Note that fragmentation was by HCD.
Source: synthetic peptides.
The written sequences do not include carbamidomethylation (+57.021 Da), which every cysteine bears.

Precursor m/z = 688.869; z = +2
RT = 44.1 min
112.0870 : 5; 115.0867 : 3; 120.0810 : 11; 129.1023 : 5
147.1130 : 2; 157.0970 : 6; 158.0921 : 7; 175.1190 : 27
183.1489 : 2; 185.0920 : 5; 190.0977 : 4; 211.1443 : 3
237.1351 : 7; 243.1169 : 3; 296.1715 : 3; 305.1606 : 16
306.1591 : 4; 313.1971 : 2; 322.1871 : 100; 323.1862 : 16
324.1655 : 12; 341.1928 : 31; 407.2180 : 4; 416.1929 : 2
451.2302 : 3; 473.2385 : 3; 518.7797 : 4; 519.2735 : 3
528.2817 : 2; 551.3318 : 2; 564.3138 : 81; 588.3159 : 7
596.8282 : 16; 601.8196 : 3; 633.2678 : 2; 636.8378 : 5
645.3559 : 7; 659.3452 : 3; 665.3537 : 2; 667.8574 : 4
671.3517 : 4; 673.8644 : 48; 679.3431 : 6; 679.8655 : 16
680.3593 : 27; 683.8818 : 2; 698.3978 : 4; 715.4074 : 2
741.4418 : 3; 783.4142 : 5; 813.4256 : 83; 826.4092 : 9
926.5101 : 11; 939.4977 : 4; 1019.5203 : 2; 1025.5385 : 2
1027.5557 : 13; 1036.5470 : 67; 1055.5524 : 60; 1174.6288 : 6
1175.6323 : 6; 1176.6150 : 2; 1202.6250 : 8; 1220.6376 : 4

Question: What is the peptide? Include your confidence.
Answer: {"SPRPIFDLEFR": 0.99}

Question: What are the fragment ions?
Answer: Imm-R-NH3 = 112.09, Imm-F = 120.08, a2 = 157.10, y1-NH3 = 158.09, y1 = 175.12, PI-CO internal = 183.15, b2 = 185.09, PI internal = 211.14, y2-NH3 = 305.16, a3 = 313.20, y2 = 322.19, b3-H2O = 323.19, b3-NH3 = 324.17, b3 = 341.19, b7++ = 407.22, y3 = 451.23, PIFD internal = 473.24, y8++ = 518.78, b9-H2O++ = 519.27, b9++ = 528.28, b5 = 551.33, y4 = 564.31, y9-NH3++ = 588.32, y9++ = 596.83, b10++ = 601.82, y10-NH3++ = 636.84, y10++ = 645.36, y5 = 679.34, p-H2O++ = 679.87, p-NH3++ = 680.36, b6 = 698.40, b7 = 813.43, y6 = 826.41, b8 = 926.51, y7 = 939.50, y8-NH3 = 1019.52, a9 = 1027.56, y8 = 1036.55, b9 = 1055.55, y9-H2O = 1174.63, y9-NH3 = 1175.63, b10 = 1202.63

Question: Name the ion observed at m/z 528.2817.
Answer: The signal at m/z 528.2817 is annotated b9++: the first 9 residues (SPRPIFDLE), charge 2+.

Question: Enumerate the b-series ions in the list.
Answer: b2, b3, b5, b6, b7, b8, b9 and b10.

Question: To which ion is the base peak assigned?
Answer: The ion at m/z 322.1871 is y2, corresponding to the last 2 residues (FR), charge 1+.

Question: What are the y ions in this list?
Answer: y1, y2, y3, y4, y5, y6, y7, y8, y9 and y10.